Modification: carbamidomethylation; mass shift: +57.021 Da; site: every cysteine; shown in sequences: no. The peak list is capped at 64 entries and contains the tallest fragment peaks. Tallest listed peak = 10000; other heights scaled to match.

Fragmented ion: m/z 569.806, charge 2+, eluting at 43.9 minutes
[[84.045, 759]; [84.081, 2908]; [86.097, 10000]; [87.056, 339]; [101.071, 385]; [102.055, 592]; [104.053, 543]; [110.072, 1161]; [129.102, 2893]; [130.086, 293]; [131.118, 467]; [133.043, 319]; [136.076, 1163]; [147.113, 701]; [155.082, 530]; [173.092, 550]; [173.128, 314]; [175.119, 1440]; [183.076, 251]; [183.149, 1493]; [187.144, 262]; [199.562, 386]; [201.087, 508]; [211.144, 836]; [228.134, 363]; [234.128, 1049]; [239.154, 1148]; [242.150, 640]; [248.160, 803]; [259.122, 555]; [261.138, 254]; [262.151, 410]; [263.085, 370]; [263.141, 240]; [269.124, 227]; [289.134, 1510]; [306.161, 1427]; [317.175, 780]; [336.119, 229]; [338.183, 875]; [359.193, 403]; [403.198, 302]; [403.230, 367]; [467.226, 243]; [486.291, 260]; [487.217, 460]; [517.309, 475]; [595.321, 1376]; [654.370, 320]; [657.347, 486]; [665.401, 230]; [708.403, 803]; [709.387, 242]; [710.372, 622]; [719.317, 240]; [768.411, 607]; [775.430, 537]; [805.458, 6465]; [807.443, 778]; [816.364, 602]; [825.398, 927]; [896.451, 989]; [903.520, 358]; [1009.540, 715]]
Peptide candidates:
1. WFPIKEYR, probability 0.99
Protein: Glycosyl transferase (C4Q4G9)
Protein positions: 63-70
Species: Schistosoma mansoni
Measured neutral mass: 1137.597 Da
Fragment annotation: 84.045 (imm E-H2O); 84.081 (imm K-NH3); 86.097 (imm L/I); 102.055 (imm E); 136.076 (imm Y); 175.119 (y1); 183.149 (int(PI-CO)); 211.144 (int(PI)); 306.161 (a2); 338.183 (y2); 403.230 (y6++); 467.226 (y3); 595.321 (y4); 708.403 (y5); 805.458 (y6)

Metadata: Sample source (organism): Schistosoma mansoni. Conditions of this sample: material: esophageal fragment; time: adult, 45 days after mouse infection. Protease for the digest: trypsin.